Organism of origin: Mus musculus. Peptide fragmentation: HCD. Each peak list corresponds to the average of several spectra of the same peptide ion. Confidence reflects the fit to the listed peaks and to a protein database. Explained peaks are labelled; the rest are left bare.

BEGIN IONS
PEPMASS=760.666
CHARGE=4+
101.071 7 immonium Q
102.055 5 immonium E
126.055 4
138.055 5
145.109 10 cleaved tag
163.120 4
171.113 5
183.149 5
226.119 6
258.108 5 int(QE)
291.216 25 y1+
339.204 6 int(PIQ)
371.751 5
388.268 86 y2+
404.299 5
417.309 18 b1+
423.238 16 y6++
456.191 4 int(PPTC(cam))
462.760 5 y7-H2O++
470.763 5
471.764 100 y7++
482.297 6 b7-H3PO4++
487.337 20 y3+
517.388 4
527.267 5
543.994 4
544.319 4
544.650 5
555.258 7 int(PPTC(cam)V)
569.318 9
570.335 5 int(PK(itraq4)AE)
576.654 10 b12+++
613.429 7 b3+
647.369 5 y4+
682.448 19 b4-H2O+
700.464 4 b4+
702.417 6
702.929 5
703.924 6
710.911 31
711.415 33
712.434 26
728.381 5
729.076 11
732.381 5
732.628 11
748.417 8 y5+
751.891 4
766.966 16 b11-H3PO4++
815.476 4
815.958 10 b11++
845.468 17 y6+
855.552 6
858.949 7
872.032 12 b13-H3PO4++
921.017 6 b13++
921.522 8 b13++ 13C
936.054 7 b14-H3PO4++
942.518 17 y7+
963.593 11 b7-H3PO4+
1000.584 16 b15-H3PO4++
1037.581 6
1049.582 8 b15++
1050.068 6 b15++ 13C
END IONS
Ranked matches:
1) (itraq4)-K(itraq4)PVSPPS(ph)PK(itraq4)AEPIQEPPTC(cam)VPK(itraq4)	favoured, 80%
2) (itraq4)-K(itraq4)PVS(ph)PPSPK(itraq4)AEPIQEPPTC(cam)VPK(itraq4)	outside chance, 15%
These differ only in where the modification sits.
Protein match: FH1/FH2 domain-containing protein 1 (Fhod1, Q6P9Q4)